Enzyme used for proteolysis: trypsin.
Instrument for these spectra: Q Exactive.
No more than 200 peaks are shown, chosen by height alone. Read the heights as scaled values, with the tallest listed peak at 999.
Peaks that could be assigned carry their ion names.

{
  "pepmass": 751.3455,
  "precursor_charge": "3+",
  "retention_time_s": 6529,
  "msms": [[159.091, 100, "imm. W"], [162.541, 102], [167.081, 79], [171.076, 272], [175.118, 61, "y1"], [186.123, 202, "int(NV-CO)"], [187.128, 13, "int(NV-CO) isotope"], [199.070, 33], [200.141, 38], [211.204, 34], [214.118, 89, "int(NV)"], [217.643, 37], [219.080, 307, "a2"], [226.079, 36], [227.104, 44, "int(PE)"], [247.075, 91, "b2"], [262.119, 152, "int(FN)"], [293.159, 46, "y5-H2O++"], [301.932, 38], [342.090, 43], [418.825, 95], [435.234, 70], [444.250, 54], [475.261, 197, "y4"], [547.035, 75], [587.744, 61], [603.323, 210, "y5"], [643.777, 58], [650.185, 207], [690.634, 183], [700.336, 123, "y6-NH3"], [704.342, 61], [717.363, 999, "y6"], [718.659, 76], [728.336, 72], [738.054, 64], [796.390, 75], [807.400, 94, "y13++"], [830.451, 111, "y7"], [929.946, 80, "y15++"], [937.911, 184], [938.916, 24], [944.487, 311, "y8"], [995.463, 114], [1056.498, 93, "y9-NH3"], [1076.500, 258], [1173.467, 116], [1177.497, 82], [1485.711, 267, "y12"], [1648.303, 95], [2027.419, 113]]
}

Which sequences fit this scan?
DMFNMKPEWENLNQSNVR [99%]